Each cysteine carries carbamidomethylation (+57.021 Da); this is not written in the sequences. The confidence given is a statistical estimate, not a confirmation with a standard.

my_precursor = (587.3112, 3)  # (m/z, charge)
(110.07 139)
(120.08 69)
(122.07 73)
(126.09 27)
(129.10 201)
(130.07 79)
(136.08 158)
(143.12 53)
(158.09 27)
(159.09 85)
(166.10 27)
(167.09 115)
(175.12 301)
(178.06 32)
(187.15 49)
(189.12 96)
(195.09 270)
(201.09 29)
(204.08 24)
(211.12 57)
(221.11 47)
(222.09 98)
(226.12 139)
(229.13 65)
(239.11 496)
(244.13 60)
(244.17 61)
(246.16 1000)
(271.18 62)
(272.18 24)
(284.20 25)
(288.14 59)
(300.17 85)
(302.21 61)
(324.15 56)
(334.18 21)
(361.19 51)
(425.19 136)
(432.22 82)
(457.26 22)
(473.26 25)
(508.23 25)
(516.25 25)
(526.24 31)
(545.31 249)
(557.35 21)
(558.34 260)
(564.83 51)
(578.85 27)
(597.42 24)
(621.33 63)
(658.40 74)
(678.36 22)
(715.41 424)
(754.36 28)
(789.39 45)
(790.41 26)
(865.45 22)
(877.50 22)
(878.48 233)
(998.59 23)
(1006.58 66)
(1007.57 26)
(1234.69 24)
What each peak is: 110.07 immonium H | 136.08 immonium Y | 158.09 y1-NH3 | 159.09 immonium W | 175.12 y1 | 211.12 a2 | 221.11 b2-H2O | 229.13 y2-NH3 | 239.11 b2 | 244.13 internal-DK | 246.16 y2 | 284.20 internal-GIL | 288.14 internal-WT | 324.15 internal-HW | 334.18 internal-YGI | 361.19 y3 | 425.19 b3 | 432.22 y4 | 508.23 b4-H2O | 516.25 internal-WTLD | 526.24 b4 | 545.31 y5 | 658.40 y6 | 715.41 y7 | 754.36 b6 | 878.48 y8 | 1006.58 y9 | 1234.69 y11
Candidates:
* THWTLDKYGILADAR (99%)
Calculated mass: 1758.9053 Da
Error: +3.7 ppm
Bond coverage: 12 of 14
Protein match: Fermitin family homolog 3 (FERMT3, Q86UX7)
Species: Homo sapiens
Neutral mass: 1758.912 Da
Residues whose order the peaks leave open: T1-H2, L5-D6

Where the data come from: Sample source (organism): Homo sapiens. Ions fragmented via HCD.